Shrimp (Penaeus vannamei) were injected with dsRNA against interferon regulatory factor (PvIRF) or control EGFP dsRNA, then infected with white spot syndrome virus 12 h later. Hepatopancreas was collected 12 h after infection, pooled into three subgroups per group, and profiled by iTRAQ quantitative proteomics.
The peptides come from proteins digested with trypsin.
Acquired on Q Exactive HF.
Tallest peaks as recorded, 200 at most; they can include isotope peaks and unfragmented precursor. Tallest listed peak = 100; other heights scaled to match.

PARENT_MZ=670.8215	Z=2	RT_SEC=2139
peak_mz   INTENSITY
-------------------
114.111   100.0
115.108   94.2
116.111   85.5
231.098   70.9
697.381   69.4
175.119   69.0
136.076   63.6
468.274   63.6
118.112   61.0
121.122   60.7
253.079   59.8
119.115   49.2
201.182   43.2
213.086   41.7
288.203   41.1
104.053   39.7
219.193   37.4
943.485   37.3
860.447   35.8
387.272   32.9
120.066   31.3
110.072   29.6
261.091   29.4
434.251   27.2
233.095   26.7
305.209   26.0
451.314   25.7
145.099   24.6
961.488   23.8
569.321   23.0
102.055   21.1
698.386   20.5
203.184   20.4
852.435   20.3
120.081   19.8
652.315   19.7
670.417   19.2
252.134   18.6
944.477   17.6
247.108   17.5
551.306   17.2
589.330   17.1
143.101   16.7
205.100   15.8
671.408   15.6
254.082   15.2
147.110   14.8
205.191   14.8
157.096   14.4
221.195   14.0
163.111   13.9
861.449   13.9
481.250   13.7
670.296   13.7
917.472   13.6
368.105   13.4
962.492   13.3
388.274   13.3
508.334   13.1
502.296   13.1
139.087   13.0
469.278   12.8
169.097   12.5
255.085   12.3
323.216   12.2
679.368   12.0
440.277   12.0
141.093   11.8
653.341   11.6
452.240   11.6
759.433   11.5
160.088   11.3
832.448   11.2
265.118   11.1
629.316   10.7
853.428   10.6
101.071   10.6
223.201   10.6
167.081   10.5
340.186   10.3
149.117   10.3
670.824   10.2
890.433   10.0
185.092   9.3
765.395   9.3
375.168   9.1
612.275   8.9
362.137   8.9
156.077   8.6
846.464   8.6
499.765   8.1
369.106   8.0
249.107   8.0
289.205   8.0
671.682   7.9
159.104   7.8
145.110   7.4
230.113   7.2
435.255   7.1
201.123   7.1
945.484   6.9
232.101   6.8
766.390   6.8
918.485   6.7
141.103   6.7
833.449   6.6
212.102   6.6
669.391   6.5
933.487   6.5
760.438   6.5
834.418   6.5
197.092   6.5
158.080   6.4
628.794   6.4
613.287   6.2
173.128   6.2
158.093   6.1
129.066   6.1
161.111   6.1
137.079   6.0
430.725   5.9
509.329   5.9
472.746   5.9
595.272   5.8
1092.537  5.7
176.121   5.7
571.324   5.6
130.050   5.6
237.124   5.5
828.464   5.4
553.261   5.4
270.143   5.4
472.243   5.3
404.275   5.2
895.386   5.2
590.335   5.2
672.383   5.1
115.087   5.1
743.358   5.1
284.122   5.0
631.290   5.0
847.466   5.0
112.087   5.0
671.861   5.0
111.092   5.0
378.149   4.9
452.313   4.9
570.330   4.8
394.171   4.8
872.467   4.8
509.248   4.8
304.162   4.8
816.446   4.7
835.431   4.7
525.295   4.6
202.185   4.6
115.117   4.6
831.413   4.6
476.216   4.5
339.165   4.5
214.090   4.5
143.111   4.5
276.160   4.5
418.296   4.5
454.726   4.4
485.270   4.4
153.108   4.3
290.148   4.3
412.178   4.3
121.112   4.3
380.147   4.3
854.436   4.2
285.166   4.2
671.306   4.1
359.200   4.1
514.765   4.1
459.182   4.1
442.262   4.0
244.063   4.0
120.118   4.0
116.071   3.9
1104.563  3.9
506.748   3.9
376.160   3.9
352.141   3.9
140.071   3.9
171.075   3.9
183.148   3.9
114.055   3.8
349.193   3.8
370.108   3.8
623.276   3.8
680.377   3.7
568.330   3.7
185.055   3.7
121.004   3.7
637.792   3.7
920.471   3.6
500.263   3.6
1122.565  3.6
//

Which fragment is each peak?
* 101.07 = imm Q
* 102.06 = y1-H2O
* 104.05 = imm M
* 114.11 = reporter
* 115.11 = reporter
* 115.12 = reporter
* 116.11 = reporter
* 118.11 = reporter
* 119.12 = reporter
* 120.12 = reporter
* 121.11 = reporter
* 121.12 = reporter
* 136.08 = imm Y
* 137.08 = imm Y isotope
* 231.10 = y2-H2O
* 232.10 = y2-H2O isotope
* 249.11 = y2
* 305.21 = intact tag
* 362.14 = y3-H2O
* 380.15 = y3
* 440.28 = a1
* 468.27 = b1
* 469.28 = b1 isotope
* 551.31 = b2-H2O
* 569.32 = b2
* 679.37 = b3-H2O
* 680.38 = b3-H2O isotope
* 697.38 = b3
* 698.39 = b3 isotope
* 832.45 = a4
* 833.45 = a4 isotope
* 860.45 = b4
* 861.45 = b4 isotope
* 943.49 = b5-H2O
* 961.49 = b5
* 962.49 = b5 isotope
* 1092.54 = b6

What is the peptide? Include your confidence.
1) [iTRAQ8plex]-YTQYTMET (0.98)

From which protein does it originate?
Alpha-actinin, sarcomeric (C7M84_009022, A0A3R7SS49), residues 20 to 27.

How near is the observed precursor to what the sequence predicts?
Theory gives m/z 670.8209; the error is then +0.9 ppm.

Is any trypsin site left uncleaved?
No, none.

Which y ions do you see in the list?
y2 and y3.